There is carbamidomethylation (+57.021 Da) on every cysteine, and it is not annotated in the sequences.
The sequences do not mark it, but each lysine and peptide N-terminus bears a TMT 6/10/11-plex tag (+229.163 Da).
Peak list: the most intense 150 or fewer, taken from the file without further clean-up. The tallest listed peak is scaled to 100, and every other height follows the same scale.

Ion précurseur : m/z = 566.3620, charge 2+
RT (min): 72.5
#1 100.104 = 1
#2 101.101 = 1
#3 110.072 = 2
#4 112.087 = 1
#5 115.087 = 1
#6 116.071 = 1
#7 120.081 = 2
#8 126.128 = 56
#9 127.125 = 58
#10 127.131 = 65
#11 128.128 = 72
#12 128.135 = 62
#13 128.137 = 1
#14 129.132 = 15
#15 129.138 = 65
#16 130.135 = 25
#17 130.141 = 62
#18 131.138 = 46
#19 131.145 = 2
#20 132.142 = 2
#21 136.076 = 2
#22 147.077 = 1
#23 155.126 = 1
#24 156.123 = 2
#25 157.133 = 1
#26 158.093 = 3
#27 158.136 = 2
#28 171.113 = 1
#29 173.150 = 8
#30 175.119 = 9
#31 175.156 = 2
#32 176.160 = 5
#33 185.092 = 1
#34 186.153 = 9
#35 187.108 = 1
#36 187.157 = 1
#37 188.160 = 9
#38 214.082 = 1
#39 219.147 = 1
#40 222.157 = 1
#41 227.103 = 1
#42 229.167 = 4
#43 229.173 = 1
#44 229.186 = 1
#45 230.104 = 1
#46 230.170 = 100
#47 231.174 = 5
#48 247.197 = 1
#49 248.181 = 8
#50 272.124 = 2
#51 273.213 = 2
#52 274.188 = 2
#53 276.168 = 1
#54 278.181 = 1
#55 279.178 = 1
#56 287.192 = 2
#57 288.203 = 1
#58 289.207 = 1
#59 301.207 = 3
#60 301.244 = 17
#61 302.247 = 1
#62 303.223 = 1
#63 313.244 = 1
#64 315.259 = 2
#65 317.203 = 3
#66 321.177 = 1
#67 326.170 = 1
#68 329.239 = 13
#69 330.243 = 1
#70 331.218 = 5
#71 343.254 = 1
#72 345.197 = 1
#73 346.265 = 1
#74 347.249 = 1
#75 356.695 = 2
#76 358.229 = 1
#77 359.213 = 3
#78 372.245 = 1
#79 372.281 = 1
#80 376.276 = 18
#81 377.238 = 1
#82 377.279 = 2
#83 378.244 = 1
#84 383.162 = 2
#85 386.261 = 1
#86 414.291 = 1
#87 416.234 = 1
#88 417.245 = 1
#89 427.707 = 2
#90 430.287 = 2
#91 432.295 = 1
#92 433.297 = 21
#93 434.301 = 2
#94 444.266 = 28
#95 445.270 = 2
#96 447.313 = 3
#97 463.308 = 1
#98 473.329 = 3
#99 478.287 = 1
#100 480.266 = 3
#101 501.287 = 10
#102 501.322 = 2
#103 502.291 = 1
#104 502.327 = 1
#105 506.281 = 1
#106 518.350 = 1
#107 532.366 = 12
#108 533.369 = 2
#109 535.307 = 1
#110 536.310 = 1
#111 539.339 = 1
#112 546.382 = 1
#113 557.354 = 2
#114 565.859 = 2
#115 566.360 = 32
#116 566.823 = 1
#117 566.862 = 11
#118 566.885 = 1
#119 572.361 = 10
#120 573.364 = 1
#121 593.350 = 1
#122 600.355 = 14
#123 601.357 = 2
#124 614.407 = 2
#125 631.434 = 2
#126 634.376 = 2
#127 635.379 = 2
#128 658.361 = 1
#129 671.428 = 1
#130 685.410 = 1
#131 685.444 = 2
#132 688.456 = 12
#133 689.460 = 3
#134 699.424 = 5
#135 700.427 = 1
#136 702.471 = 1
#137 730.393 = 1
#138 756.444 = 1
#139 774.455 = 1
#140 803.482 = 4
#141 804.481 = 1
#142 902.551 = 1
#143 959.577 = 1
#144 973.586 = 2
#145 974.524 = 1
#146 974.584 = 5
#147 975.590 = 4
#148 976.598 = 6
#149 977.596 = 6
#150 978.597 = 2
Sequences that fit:
1) VDGVVGK (prob. 0.99)
Elemental formula: C45[13C]8H92N10[15N]2O14; Error: +2.6 ppm; Explained intensity: 82%; Cleavages seen: 6 of 6; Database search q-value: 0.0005; Order not shown by the fragments: none
Fragment annotation: tag reporter = 126.13; tag reporter = 127.13; tag reporter = 127.13; tag reporter = 128.13; tag reporter = 128.14; tag reporter = 128.14; tag reporter = 129.13; tag reporter = 129.14; tag reporter = 130.14; tag reporter = 130.14; tag reporter = 131.14; tag reporter = 131.15; tag reporter isotope = 132.14; intact tag = 230.17; intact tag isotope = 231.17; int DGV = 272.12; a1 = 301.24; a1 isotope = 302.25; b1 = 329.24; b1 isotope = 330.24; y1 = 376.28; y1 isotope = 377.28; y2 = 433.30; y2 isotope = 434.30; b2 = 444.27; b2 isotope = 445.27; b3 = 501.29; b3 isotope = 502.29; y3 = 532.37; y3 isotope = 533.37; prec-H2O++ = 557.35; prec++ = 566.36; prec++ isotope = 566.86; a4 = 572.36; a4 isotope = 573.36; b4 = 600.36; b4 isotope = 601.36; y4-NH3 = 614.41; y4 = 631.43; y5-NH3 = 671.43; y5 = 688.46; y5 isotope = 689.46; b5 = 699.42; b5 isotope = 700.43; b6 = 756.44; y6 = 803.48; y6 isotope = 804.48

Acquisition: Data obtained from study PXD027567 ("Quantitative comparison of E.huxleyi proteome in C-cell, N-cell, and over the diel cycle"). Sample source (organism): Emiliania huxleyi. Protease for the digest: trypsin. Instrument: Q Exactive HF, HCD.